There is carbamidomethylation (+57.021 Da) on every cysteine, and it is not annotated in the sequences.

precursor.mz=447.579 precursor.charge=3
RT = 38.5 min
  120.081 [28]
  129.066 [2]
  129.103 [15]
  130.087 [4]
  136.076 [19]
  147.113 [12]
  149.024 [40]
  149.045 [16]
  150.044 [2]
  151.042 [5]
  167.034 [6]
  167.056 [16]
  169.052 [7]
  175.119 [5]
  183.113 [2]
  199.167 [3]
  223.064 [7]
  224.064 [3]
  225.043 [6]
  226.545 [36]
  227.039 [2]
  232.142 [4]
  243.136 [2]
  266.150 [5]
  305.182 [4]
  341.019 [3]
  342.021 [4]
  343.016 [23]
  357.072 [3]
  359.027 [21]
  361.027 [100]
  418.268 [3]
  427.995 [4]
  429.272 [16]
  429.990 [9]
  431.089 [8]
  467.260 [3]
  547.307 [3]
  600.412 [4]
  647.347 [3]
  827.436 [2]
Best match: KNIQYFEISAK
Confidence: 99%
Formula: C62H97N15O18; Matched intensity: 20%; Order not fixed by the main ion series: K1-Y5, S9-A10
Interpreted peaks: 120.081 immonium F, 129.103 y1-18, 130.087 y1-17, 136.076 immonium Y, 147.113 y1, 305.182 y3, 418.268 y4, 467.260 b4-17, 547.307 y5, 647.347 b5

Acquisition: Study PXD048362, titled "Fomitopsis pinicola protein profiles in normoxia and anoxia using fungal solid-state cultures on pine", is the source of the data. Origin (species): Fomitopsis pinicola. Cleavage enzyme: trypsin. Analysis was carried out on Orbitrap Exploris 480.